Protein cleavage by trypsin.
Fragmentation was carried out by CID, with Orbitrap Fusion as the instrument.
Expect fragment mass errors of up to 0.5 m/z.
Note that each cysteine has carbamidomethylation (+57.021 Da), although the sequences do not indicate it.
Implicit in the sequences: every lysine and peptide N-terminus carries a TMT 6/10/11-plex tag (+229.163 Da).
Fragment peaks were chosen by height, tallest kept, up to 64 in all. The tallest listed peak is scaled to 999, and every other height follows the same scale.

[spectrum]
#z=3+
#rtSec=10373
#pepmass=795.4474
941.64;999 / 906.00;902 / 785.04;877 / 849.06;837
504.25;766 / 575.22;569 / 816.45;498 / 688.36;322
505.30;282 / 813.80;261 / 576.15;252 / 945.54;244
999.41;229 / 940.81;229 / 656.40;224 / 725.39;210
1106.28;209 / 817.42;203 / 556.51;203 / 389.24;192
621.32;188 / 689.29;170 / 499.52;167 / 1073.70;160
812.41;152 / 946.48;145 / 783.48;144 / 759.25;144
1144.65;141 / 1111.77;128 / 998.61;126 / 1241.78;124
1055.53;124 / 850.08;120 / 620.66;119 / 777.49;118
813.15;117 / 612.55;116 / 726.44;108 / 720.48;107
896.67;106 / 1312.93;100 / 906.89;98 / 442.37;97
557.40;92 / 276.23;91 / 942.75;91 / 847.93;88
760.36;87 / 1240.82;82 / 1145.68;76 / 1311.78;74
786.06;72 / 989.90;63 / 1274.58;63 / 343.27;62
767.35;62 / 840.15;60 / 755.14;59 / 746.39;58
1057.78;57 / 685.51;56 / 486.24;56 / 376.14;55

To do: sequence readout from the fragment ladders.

Converting the precursor at m/z 795.4474 (3+) to neutral mass gives 2383.320 Da.

y ions in order from the C-terminus, measured from water plus a proton (19.018):
y2 276.23: +257.21 = tentatively A + W, or C(+57.02) + P, or E + Q, or R + T, order unknown
y3 389.24: +113.01 = L/I
y4 504.25: +115.01 = D
y5 575.22: +70.97 = A
y6 688.36: +113.14 = L/I
y7 759.25: +70.89 = A
y8 816.45: +57.20 = G
y9 945.54: +129.09 = E
y10 1073.70: +128.16 = Q
y11 1144.65: +70.95 = A
From the last y ion to the intact peptide (MH+): 1239.68 = a gap that this step does not resolve

b ions read from the N-terminal end; the starting point is a proton (1.007):
b1 343.27: +342.26 = L/I with the terminal +229.16
b2 442.37: +99.10 = V
b3 499.52: +57.15 = G
b4 612.55: +113.03 = L/I
b5 725.39: +112.84 = L/I
b6 812.41: +87.02 = S
b7 941.64: +129.23 = E
b9 1111.77: +170.13 = tentatively A + V, or G + L/I, order unknown
b10 1240.82: +129.05 = E
b11 1311.78: +70.96 = A

Putting the steps together: LVGLLSE[170.13]EAQEGALADL[257.21]. This is not a full sequence. L = Leu or Ile.

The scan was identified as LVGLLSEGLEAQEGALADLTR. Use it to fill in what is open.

GL accounts for the 170.13 gap (calc. 170.106).
TR accounts for the 257.21 gap (calc. 257.149).
The peptide's calculated mass is 2383.316 Da.

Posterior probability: 0.99
Marked peaks:
mz,ion
276.23,y2
343.27,b1
389.24,y3
442.37,b2
486.24,y4-H2O
499.52,b3
504.25,y4
505.30,y4 isotope
575.22,y5
576.15,y5 isotope
612.55,b4
621.32,b10 2+
656.40,b11 2+
688.36,y6
689.29,y6 isotope
720.48,b12 2+
725.39,b5
726.44,b5 isotope
759.25,y7
760.36,y7 isotope
785.04,b13 2+
812.41,b6
813.80,b14 2+
816.45,y8
817.42,y8 isotope
840.15,b15-H2O 2+
849.06,b15 2+
896.67,b16-H2O 2+
906.00,b16 2+
941.64,b7
942.75,b7 isotope
945.54,y9
946.48,y9 isotope
998.61,b8 or b18 2+
1055.53,b19 2+ or y10-H2O
1073.70,y10
1111.77,b9
1144.65,y11
1145.68,y11 isotope
1240.82,b10
1311.78,b11